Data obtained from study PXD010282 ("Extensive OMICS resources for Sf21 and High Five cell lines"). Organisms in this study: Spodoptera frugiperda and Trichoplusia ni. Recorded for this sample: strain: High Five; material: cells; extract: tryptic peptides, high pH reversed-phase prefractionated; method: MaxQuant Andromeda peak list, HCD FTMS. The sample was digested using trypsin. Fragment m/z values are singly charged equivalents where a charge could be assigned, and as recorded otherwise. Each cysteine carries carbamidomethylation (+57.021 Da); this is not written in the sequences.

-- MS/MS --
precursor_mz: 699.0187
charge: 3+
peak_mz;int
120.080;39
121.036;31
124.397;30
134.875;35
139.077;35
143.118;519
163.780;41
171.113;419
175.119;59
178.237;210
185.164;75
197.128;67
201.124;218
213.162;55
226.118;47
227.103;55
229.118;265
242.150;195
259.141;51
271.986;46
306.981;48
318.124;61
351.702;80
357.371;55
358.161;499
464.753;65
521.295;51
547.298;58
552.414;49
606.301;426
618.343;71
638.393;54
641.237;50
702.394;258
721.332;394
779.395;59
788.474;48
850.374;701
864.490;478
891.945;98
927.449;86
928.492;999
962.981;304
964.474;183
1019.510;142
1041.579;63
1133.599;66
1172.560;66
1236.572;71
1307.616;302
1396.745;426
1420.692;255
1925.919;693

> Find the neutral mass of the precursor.
M = (m/z − 1.00728) × 3 = 2094.034 Da.

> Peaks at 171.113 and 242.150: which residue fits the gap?
With a residue mass of 71.037, alanine (A) matches the gap of 71.037.

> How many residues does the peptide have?
It contains 20 residues.

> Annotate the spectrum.
y1 +R: 175.119
y5: 606.301
y6 +D: 721.332
y7 +E: 850.374
y10 +CLL: 1236.572
y11 +A: 1307.616
y12 +I: 1420.692
y16++: 891.945
y17++ +A: 927.449
y18++ +A: 962.981
b2 +AV: 171.113
b3 +A: 242.150
b11: 1019.510
y2-NH3: 318.124
a2: 143.118
int AGP: 226.118
int LED: 358.161

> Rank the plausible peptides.
#1 AVAAGPAHIACLLEDGTICR | very high, 99%

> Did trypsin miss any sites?
Missed cleavages: none.

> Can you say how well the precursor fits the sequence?
Calculation gives m/z 699.0190, hence an error of -0.4 ppm.

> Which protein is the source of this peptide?
HECT-type E3 ubiquitin transferase (LOC118262707, A0A9R0CUZ7, Spodoptera frugiperda), residues 49 to 68; the same sequence is also encoded elsewhere (other genes: 2).

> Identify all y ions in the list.
y1, y5, y6, y7, y10, y11, y12, y16, y17 and y18.